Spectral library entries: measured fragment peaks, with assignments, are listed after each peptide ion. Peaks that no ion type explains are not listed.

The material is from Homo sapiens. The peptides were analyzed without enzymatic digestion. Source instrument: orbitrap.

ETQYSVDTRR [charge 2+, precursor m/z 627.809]
mass=101.0699;height=3 Imm-Q
mass=175.1198;height=6 y1
mass=213.0875;height=1 b2-H2O
mass=341.1467;height=3 b3-H2O
mass=359.1565;height=2 b3
mass=432.2684;height=6 y3
mass=530.2695;height=2 y4-NH3
mass=563.2854;height=4 y9++
mass=879.4344;height=3 y7-NH3
mass=896.4596;height=1 y7
mass=1024.5173;height=2 y8
mass=1254.6084;height=100 p
Estimated probability: 0.99

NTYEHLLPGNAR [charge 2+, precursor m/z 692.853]
mass=110.0695;height=12 Imm-H
mass=136.0760;height=17 Imm-Y
mass=175.1194;height=7 y1
mass=188.1032;height=8 a2
mass=198.0880;height=4 b2-H2O
mass=216.0984;height=16 b2
mass=223.1555;height=2 internal HL-CO
mass=251.1504;height=6 internal HL
mass=267.1091;height=4 internal EH
mass=269.1262;height=1 internal PGN
mass=293.1146;height=3 internal YE
mass=340.1605;height=1 internal PGNA
mass=351.1665;height=1 a3
mass=361.1494;height=5 b3-H2O
mass=364.2340;height=2 internal HLL
mass=379.1616;height=8 b3
mass=380.1904;height=3 internal EHL
mass=417.2212;height=3 y4
mass=430.1736;height=6 internal YEH
mass=490.1942;height=1 b4-H2O
mass=494.7703;height=1 y9-H2O++
mass=497.2473;height=9 y5-NH3
mass=503.7754;height=2 y9++
mass=508.2027;height=6 b4
mass=514.2738;height=100 y5
mass=543.2557;height=3 internal YEHL
mass=610.3318;height=2 y6-NH3
mass=617.2687;height=10 a5
mass=627.3580;height=69 y6
mass=628.2395;height=5 b5-NH3
mass=635.8263;height=6 y11++
mass=645.2623;height=22 b5
mass=683.8489;height=8 p-H2O++
mass=730.3500;height=9 a6
mass=740.4447;height=56 y7
mass=741.3207;height=4 b6-NH3
mass=758.3483;height=27 b6
mass=843.4333;height=4 a7
mass=871.4312;height=20 b7
mass=877.5026;height=83 y8
mass=988.5286;height=3 y9-H2O
mass=1006.5433;height=30 y9
mass=1169.6060;height=25 y10
mass=1384.6975;height=88 p
Estimated probability: 0.99

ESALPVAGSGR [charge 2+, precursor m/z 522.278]
mass=84.0452;height=3 Imm-E-H2O
mass=86.0972;height=37 Imm-L/I
mass=102.0556;height=4 a1
mass=129.0664;height=3 internal AG
mass=169.1338;height=4 internal PV-CO
mass=175.1195;height=6 y1
mass=189.0874;height=4 a2
mass=197.1289;height=12 internal PV
mass=199.0717;height=4 b2-H2O
mass=217.0822;height=4 b2
mass=270.1090;height=12 b3-H2O
mass=288.1194;height=16 b3
mass=376.1955;height=4 y4
mass=447.2314;height=11 y5
mass=546.2996;height=5 y6
mass=626.3278;height=2 y7-NH3
mass=643.3531;height=100 y7
mass=756.4434;height=3 y8
mass=827.4740;height=3 y9
Estimated probability: 0.99